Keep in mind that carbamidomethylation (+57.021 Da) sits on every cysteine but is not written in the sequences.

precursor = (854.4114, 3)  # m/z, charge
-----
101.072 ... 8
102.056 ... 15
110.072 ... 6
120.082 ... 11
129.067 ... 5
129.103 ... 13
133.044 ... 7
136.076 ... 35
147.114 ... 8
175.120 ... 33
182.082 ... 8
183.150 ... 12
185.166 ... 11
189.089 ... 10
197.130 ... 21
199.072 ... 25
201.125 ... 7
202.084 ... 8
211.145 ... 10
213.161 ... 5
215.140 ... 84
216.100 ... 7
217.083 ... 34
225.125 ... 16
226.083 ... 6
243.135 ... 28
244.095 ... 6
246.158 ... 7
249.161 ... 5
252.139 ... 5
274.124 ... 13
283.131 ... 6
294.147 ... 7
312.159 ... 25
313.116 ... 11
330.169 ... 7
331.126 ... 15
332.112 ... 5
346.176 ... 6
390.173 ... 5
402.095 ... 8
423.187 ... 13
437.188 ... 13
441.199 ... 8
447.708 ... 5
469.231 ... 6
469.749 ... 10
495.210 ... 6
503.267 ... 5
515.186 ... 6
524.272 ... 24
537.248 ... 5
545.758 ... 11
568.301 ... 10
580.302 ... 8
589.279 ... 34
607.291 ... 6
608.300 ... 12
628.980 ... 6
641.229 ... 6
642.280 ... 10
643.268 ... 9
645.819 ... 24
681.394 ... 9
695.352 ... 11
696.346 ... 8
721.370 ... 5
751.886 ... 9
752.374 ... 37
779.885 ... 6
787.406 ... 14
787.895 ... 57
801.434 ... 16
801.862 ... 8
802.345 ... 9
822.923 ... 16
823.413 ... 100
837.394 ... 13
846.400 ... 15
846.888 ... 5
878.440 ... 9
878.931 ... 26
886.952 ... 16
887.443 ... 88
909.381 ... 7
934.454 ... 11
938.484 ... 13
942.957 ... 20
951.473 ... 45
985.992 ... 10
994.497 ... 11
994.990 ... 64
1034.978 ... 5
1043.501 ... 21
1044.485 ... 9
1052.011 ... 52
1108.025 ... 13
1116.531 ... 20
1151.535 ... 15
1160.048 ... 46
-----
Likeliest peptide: ELSENSQQAANVLSGACGLQ[+0.9840]RGDR (very strong)
Mods: deamidation on Q20; Formula: C101H169N35O41S; Monoisotopic mass: 2560.1936 Da; Intensity explained: 67%; Organism: Homo sapiens; Neutral mass: 2560.212 Da
Labelled peaks: immonium Q 101.072, a1 102.056, int GA 129.067, immonium C(cam) 133.044, y1 175.120, int VL-28 185.166, int SE-28 189.089, int SE-18 199.072, int LS 201.125, int NS 202.084, int VL 213.161, a2 215.140, int SQ 216.100, int SE 217.083, b2-18 225.125, int EN-18 226.083, b2 243.135, int EN 244.095, y4^2 252.139, b3-18 312.159, int SEN-18 313.116, b3 330.169, int SEN 331.126, b4-18 441.199, y4 503.267, y10-17^2 537.248, y10^2 545.758, y11^2 589.279, b6-18 642.280, y12^2 645.819, y13^2 695.352, y14^2 752.374, y15^2 787.895, y16^2 823.413, y17-18^2 878.440, y17-17^2 878.931, y17^2 887.443, y18-17^2 942.957, y18^2 951.473, y19^2 994.990, y20-17^2 1043.501, y20^2 1052.011, b21^2 1108.025, y21^2 1116.531, y22-17^2 1151.535, y22^2 1160.048

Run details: Taxonomy: Homo sapiens. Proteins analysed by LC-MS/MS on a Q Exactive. Sample details: method: Q Exactive, LC-MS/MS. Cleaved with trypsin. Which fragmentation method? HCD.